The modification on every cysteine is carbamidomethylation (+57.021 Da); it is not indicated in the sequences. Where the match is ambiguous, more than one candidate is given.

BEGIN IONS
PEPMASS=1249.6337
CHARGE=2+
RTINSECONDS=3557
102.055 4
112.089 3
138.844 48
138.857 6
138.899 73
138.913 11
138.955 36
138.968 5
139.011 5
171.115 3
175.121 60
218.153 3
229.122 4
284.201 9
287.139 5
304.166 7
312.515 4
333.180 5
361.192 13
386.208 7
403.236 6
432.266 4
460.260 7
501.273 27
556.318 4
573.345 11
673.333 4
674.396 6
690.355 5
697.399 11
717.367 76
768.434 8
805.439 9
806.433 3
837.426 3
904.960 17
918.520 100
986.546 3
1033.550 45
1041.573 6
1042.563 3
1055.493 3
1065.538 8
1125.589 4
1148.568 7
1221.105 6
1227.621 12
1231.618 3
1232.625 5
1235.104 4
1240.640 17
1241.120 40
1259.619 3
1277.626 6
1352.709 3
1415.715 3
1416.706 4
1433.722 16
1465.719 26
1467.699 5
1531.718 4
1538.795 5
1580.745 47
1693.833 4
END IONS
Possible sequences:
1. GIIYNEFIDREDDIMTGIVER - secure, 99%
Formula: C109H172N28O37S
Theoretical neutral mass: 2497.2159 Da
Precursor mass error: +14.8 ppm
Intensity explained: 62%
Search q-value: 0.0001
Protein's organism: Brochothrix thermosphacta
Precursor neutral mass: 2497.253 Da
Residues the ladder does not order: G1-I2, Y4-E6, I8-D9, G17-I18
Fragment ions: imm(E) = 102.055, imm(R-NH3) = 112.089, b2 = 171.115, y1 = 175.121, internal ID = 229.122, b3 = 284.201, y2-NH3 = 287.139, y2 = 304.166, y3-NH3 = 386.208, y3 = 403.236, y5-NH3 = 556.318, y5 = 573.345, b6-NH3 = 673.333, y6 = 674.396, b6 = 690.355, y12++ = 717.367, y7 = 805.439, b7 = 837.426, y15++ = 904.960, y8 = 918.520, y9 = 1033.550, b9 = 1065.538, y10 = 1148.568, prec-NH3++ = 1241.120, y11-H2O = 1259.619, y11 = 1277.626, y12-H2O = 1415.715, y12-NH3 = 1416.706, y12 = 1433.722, b12 = 1465.719, y13-NH3 = 1531.718, b13 = 1580.745, b14 = 1693.833

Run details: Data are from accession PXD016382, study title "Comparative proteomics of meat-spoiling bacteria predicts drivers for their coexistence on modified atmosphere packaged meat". Sample conditions: material: bacterial cells; medium: meat simulation medium; time: exponential growth phase. The peptides come from proteins digested with trypsin. Instrument: Q Exactive HF-X, HCD.